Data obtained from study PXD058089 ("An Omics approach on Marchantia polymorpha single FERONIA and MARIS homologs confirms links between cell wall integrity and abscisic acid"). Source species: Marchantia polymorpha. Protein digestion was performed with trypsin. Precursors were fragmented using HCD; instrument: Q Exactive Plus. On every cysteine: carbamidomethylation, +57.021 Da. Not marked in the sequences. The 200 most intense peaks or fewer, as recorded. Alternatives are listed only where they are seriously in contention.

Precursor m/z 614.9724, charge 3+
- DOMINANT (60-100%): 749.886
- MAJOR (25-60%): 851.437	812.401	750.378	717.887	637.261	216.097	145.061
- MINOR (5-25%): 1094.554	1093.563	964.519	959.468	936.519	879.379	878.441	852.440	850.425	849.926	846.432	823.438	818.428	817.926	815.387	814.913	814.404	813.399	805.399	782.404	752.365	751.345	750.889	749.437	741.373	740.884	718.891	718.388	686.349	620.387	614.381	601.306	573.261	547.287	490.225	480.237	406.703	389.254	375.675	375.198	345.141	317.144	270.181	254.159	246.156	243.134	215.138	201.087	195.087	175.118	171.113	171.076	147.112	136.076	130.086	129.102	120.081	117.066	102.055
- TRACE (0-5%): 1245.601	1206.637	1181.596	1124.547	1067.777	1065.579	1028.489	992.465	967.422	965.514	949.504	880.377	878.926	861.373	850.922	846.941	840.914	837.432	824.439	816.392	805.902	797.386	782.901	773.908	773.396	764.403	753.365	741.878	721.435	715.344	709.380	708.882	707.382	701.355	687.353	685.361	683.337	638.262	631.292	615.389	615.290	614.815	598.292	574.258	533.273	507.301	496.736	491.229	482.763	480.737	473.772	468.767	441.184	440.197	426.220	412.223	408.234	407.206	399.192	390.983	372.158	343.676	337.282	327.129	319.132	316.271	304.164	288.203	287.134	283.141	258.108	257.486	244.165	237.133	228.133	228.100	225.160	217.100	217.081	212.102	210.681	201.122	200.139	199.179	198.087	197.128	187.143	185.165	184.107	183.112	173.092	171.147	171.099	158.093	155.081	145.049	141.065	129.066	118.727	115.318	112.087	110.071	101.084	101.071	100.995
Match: SGAEPRPGVLELM[Oxidation]DEAR
Probability correct: 99%
Alternatives: n/a
Mods: oxidation on M13 | Matched intensity: 68% | Cleavages seen: 15 of 16 | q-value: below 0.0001 | Order not shown by the fragments: P7-G8
Peak identities: 749.886 y_13^2+ | 717.887 y_13-CH4SO^2+ | 145.061 b_2 | 216.097 b_3 | 851.437 b_9 | 637.261 y_5 | 718.388 y_13-CH4SO^2+ isotope | 490.225 y_4 | 246.156 y_2 | 879.379 y_7 | 1093.563 b_11 | 849.926 y_15^2+ | 686.349 y_6-CH4SO | 573.261 y_5-CH4SO | 375.198 y_3 | 270.181 internal-GVL | 102.055 imm. E | 117.066 a_2 | 201.087 internal-AE | 964.519 b_10 | 817.926 y_15-CH4SO^2+ | 175.118 y_1 | 878.441 y_16^2+ | 814.404 y_14^2+ | 345.141 b_4 | 375.675 y_6^2+ | 815.387 y_7-CH4SO | 823.438 a_9 | 740.884 y_13-H2O^2+ | 814.913 y_14^2+ isotope | 850.425 y_15^2+ isotope | 852.440 b_9 isotope | 243.134 internal-LE | 215.138 internal-LE-CO | 782.404 y_14-CH4SO^2+ | 718.891 y_13-CH4SO^2+ 2nd isotope | 547.287 b_11^2+ | 818.428 y_15-CH4SO^2+ isotope | 254.159 internal-PR | 741.373 y_13-NH3^2+ | 846.432 y_16-CH4SO^2+ | 752.365 b_8 | 620.387 internal-PRPGVL | 317.144 a_4 | 805.399 y_14-H2O^2+ | 936.519 a_10 | 687.353 y_6-CH4SO isotope | 638.262 y_5 isotope | 129.066 internal-GA | 173.092 internal-AE-CO | 258.108 internal-GAE | 507.301 internal-PRPGV | 101.071 internal-GA-CO | 965.514 b_10 isotope | 319.132 y_5^2+ | 155.081 internal-PG | 782.901 y_14-CH4SO^2+ isotope | 491.229 y_4 isotope | 824.439 a_9 isotope | 880.377 y_7 isotope | 701.355 y_12^2+ | 198.087 b_3-H2O | 992.465 y_8 | 482.763 b_10^2+ | 343.676 y_6-CH4SO^2+ | 217.100 b_3 isotope | 327.129 b_4-H2O | 287.134 y_5-CH4SO^2+ | 840.914 y_15-H2O^2+ | 598.292 b_6 | 426.220 b_9^2+ | 741.878 y_13-NH3^2+ isotope | 805.902 y_14-H2O^2+ isotope | 1206.637 b_12 | 816.392 y_7-CH4SO isotope | 1245.601 y_11 | 574.258 y_5-CH4SO isotope | 850.922 y_15^2+ 2nd isotope | 753.365 b_8 isotope | 861.373 y_7-H2O | 158.093 y_1-NH3 | 440.197 y_7^2+ | 496.736 y_8^2+ | 112.087 imm. R-NH3 | 408.234 internal-PRPG